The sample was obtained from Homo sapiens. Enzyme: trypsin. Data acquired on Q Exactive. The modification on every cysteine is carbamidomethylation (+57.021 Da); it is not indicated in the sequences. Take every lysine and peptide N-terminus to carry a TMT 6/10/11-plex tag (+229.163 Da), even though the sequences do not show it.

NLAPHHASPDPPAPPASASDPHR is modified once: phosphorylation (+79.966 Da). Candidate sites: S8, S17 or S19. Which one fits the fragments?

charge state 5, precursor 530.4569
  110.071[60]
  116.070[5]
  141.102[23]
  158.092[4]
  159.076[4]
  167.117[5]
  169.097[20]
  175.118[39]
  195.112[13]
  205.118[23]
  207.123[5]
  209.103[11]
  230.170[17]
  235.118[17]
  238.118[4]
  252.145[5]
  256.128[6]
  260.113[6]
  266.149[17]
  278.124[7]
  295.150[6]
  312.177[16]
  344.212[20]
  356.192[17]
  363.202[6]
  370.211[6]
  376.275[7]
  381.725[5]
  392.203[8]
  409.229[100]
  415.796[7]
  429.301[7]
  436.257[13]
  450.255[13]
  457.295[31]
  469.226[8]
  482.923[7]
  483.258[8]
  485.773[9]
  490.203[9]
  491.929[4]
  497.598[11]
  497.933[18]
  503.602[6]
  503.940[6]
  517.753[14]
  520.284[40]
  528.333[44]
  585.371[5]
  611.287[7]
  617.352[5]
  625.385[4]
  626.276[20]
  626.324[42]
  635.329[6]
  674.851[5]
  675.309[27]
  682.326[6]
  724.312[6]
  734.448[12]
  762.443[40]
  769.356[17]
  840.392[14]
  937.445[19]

The site is S8, that is, NLAPHHAS[Phospho]PDPPAPPASASDPHR. Modification at S8 explains y7 at 769.356, y8 at 840.392 and y9 at 937.445; modification at S17 does not. On the basis of y7 at 769.356, y8 at 840.392 and y9 at 937.445, the site that fits is S8, not S19.

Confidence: 99%
Labelled peaks:
  175.118 y1
  312.177 y2
  409.229 y3
  205.118 y3++
  611.287 y5
  682.326 y6
  769.356 y7
  840.392 y8
  937.445 y9
  469.226 y9++
  517.753 y10++
  344.212 b1
  457.295 b2
  528.333 b3
  625.385 b4
  762.443 b5
  381.725 b5++
  450.255 b6++
  485.773 b7++
  675.309 b10++
  158.092 y1-NH3
  295.150 y2-NH3
  392.203 y3-NH3
  520.284 b8-H3PO4++
  626.324 b10-H3PO4++
  674.851 b11-H3PO4++
  429.301 a2
  734.448 a5
  141.102 int AP-CO
  159.076 int AS
  167.117 int PP-CO
  169.097 int AP
  195.112 int PP
  207.123 int PH-CO
  209.103 int HA
  235.118 int PH
  238.118 int PAS-H2O
  256.128 int PAS
  266.149 int PPA
  363.202 int PPAP
  110.071 H immonium
  230.170 intact tag